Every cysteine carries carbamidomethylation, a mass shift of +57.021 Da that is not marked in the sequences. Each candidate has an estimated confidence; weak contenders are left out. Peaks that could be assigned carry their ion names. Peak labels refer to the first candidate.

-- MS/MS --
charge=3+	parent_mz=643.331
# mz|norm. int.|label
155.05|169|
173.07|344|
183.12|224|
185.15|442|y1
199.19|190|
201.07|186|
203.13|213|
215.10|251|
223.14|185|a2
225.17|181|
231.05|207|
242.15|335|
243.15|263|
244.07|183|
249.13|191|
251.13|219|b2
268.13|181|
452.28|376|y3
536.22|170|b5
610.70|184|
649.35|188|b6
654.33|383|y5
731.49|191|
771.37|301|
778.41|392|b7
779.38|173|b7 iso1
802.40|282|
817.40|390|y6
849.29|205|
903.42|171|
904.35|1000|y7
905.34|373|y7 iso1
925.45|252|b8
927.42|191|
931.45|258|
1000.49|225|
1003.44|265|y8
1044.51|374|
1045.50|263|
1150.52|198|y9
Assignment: K[Label:13C(6)15N(2)]NEGVIEFVSYSDMK[Label:13C(6)15N(2)]R[Label:13C(6)15N(4)]
Conf.: secure
Not ruled out: nothing close
Formula: C65[13C]18H132N14[15N]8O27S | Order not fixed by the main ion series: K1-N2, E3-V5, S12-D13, M14-K15

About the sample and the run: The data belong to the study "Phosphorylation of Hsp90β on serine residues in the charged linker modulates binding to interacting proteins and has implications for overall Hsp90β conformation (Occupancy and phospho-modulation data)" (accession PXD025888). Sample origin: Homo sapiens. The instrument in this experiment was Orbitrap Fusion. The fragment scans are low resolution (about ±0.5 m/z).